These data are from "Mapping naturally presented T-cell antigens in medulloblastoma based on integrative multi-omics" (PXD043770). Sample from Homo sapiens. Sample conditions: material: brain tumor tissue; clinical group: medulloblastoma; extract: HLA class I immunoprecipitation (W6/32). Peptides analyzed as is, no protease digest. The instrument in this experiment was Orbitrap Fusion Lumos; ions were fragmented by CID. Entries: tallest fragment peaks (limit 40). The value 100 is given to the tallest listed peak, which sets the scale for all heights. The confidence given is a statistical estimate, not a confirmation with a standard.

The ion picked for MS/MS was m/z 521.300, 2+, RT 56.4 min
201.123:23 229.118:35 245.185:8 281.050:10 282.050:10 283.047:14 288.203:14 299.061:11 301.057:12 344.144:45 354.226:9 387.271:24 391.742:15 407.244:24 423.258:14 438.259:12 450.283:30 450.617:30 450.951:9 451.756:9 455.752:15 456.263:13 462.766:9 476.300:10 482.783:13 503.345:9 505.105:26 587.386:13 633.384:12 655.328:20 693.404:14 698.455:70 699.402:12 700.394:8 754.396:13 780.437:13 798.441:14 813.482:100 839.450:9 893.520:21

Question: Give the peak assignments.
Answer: 201.123 -> a2, 229.118 -> b2, 288.203 -> y2, 344.144 -> b3, 387.271 -> y3, 407.244 -> y7++, 455.752 -> b8++, 655.328 -> b6, 698.455 -> y6, 754.396 -> b7, 813.482 -> y7

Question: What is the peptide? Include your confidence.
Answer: VEDPTIVRI
Certainty: near certain

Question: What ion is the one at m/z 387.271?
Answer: m/z 387.271: y3, the last 3 residues (VRI), charge 1+.

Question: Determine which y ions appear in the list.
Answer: y2, y3, y6 and y7.

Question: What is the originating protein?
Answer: Plexin-A4 (PLXNA4, Q9HCM2), residues 1037 to 1045.